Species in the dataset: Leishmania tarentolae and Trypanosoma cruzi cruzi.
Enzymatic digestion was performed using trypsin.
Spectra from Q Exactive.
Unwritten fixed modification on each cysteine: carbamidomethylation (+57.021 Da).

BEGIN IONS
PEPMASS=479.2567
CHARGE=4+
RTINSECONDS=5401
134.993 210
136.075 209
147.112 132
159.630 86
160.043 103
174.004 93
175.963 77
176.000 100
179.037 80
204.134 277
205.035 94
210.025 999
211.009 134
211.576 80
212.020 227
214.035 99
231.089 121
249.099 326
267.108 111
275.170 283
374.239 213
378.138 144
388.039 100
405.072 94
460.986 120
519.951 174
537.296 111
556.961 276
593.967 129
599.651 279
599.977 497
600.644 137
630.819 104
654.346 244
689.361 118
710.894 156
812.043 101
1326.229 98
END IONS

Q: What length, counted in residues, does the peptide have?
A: It has 16 residues.

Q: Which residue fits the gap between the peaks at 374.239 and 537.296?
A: A residue mass of 163.063, that of tyrosine (Y), matches the observed gap of 163.057.

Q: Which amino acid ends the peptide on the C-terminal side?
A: K, lysine.

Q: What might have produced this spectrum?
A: VQEHIERELDKYVAGK
Confidence: almost certain, 99%

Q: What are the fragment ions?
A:
  275.170 y3
  204.134 y2
  654.346 y11^2
  374.239 y4
  136.075 imm. Y
  519.951 y13^3
  710.894 y12^2
  147.112 y1
  689.361 b11^2
  537.296 y5

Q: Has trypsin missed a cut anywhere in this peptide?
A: 2, namely after R7 and K11.